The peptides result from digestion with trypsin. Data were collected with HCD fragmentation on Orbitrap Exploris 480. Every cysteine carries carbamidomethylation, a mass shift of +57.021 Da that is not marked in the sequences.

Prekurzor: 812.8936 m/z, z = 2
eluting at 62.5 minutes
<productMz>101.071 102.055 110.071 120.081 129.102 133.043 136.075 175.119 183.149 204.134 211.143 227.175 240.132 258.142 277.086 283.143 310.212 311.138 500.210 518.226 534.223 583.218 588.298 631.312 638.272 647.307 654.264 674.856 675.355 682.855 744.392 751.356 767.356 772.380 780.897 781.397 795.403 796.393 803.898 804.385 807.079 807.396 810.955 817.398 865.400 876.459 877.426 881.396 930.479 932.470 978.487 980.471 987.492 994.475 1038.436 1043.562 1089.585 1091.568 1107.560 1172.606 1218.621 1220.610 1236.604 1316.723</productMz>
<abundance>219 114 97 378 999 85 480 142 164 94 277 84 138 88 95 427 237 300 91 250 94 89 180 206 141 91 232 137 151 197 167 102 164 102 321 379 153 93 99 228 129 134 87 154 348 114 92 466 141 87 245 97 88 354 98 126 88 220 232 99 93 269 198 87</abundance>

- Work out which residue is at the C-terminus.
  That is arginine (R).

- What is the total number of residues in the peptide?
  The peptide has 13 residues.

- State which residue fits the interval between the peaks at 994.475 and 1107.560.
  Difference 113.085, in line with leucine or isoleucine (L/I) (residue mass 113.084).

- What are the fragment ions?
  imm(E) = 102.06 | imm(C(cam)) = 133.04 | y1 = 175.12 | b4-H2O = 500.21 | b4 = 518.23 | b5 = 631.31 | y5 = 654.26 | y11 2+ = 682.86 | b6 = 744.39 | y6 = 767.36 | parent-CH4SO 2+ = 780.90 | parent-CH4SO 2+ M+1 = 781.40 | parent-H2O 2+ = 803.90 | parent-NH3 2+ = 804.39 | y7-CH4SO = 817.40 | y7 = 881.40 | y8-CH4SO = 930.48 | y8 = 994.48 | y9-CH4SO = 1043.56 | y9 = 1107.56 | y10-CH4SO = 1172.61 | y10 = 1236.60

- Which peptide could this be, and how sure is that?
  MEKELINLATM(ox)CR (fairly confident, 90%); else M(ox)EKELINLATMCR (doubtful, 5%)

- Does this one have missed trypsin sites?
  Total missed: 1 (after K3).